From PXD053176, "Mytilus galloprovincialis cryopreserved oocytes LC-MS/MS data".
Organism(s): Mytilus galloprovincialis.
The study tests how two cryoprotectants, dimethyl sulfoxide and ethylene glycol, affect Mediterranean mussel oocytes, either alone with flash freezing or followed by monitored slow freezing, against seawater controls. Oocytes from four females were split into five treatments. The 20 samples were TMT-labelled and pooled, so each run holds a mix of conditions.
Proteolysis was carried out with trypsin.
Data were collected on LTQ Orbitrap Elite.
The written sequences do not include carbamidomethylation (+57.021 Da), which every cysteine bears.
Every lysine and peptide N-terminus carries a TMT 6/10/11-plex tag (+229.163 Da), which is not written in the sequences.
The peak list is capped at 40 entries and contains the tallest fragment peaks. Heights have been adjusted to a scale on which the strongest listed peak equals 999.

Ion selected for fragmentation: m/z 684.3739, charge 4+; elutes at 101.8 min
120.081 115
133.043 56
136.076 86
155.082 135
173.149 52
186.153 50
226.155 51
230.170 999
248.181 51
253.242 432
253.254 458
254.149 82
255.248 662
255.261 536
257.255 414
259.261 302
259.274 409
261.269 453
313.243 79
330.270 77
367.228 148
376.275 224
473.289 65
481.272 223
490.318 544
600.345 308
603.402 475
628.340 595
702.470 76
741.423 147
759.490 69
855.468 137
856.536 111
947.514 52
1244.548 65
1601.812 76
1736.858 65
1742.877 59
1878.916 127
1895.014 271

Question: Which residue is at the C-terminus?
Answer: Lysine, i.e. K.

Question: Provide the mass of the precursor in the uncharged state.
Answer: Neutral mass = 4 × (m/z − 1.00728) = 2733.466 Da.

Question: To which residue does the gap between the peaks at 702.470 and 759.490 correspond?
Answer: Measured gap 57.020 versus residue mass 57.021: a match to glycine (G).

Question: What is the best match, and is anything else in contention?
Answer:
  HGGFLNCNDKYNPGVLNK 0.99

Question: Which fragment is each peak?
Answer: imm F 120.08, imm C(cam) 133.04, imm Y 136.08, intact tag 230.17, internal PGV 254.15, b1 367.23, y1 376.28, y2-NH3 473.29, b3 481.27, y2 490.32, a4 600.35, y3 603.40, b4 628.34, y4 702.47, b5 741.42, y5 759.49, b6 855.47, y6 856.54, b10 1601.81, b12 1878.92

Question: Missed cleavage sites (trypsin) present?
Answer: Count: 1. Location: after K10.

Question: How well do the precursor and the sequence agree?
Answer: From the calculated m/z, 684.3730, an error of +1.3 ppm follows.